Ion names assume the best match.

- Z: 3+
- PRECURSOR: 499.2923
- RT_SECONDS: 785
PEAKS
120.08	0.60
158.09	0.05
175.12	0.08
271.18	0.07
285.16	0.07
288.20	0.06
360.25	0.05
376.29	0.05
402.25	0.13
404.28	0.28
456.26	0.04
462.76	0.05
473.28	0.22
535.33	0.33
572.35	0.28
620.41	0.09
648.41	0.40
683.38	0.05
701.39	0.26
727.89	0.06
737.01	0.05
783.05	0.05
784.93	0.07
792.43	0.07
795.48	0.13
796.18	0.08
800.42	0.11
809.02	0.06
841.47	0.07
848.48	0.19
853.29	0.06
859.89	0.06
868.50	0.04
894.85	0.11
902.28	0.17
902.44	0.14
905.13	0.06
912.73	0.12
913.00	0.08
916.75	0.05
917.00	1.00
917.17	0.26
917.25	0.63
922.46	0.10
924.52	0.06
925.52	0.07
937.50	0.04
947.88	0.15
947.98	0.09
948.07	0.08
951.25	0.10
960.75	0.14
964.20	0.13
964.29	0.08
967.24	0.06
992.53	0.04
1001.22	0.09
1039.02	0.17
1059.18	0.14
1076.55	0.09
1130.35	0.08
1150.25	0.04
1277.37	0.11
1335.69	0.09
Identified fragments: y1 = 175.12; y2 = 288.20; y3 = 402.25; y4 = 473.28; y5 = 572.35; y6 = 701.39; b1 = 404.28; b2 = 535.33; b3 = 648.41; b4 = 795.48; b5 = 924.52; y1-NH3 = 158.09; y2-NH3 = 271.18; y4-NH3 = 456.26; y6-H2O = 683.38; a1 = 376.29; a3 = 620.41; internal-VAN = 285.16; immonium F = 120.08; b5 13C = 925.52
Candidate: [TMTpro]-VMLFEVANLR
Conf.: 99%
Modifications: a TMTpro tag on the N-terminus; Formula: C62[13C]7H115N15[15N]2O17S; Matched intensity: 38%; Cleavages seen: 9 of 9; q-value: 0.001; Protein match: Synaptic vesicle membrane protein VAT-1 homolog-like (VAT1L, Q9HCJ6); Species: Homo sapiens; Observed mass: 1494.855 Da; Specificity: one end was not made by the enzyme; Residues whose order the peaks leave open: none

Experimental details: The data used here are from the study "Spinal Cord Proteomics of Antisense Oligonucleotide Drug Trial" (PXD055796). Sample origin: Homo sapiens. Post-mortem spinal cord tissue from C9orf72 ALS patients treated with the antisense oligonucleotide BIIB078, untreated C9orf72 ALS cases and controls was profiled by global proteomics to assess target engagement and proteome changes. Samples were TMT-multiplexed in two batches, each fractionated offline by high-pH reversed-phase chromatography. The sample: run type: fraction series; material: spinal cord tissue; extract: high-pH reversed-phase peptide fraction; fraction: 25. Protease: trypsin. Run on Orbitrap Astral, fragmented with HCD.